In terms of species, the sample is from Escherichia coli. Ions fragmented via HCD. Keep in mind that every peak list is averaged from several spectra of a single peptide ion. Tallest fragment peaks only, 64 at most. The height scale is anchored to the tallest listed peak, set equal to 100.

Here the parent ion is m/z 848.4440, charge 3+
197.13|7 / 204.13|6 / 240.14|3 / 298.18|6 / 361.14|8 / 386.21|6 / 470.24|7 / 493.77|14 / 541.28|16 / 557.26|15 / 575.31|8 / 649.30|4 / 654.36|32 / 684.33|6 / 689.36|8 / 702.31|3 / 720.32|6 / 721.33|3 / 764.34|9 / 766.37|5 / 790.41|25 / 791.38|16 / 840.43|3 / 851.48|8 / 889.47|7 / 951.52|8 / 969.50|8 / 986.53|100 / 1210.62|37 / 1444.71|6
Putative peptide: APAGMILPVTSGDYAIPVTNGSGAVGK
Chance of being right: 0.90
PTMs: none
Calculated monoisotopic mass: 2542.3101 Da
Explained intensity: 83%
Bond coverage: 12 of 26
From protein: Outer membrane protein assembly factor BamC (bamC, P0A903)
Residues whose order the peaks leave open: A1-A3, G4-I6, P8-T10, S11-D13, Y14-A15, G21-V25, G26-K27
Annotated peaks:
- y2, 204.13
- y7, 575.31
- y8, 689.36
- y9, 790.41
- y10, 889.47
- y11, 986.53
- y11++, 493.77
- b3, 240.14
- b6, 541.28
- b7, 654.36
- b10, 951.52
- b13, 1210.62
- b15, 1444.71
- y11-NH3, 969.50
- int PV, 197.13
- int PVT, 298.18
- int TSGD, 361.14
- int PAGMI, 470.24
- int PVTSGD, 557.26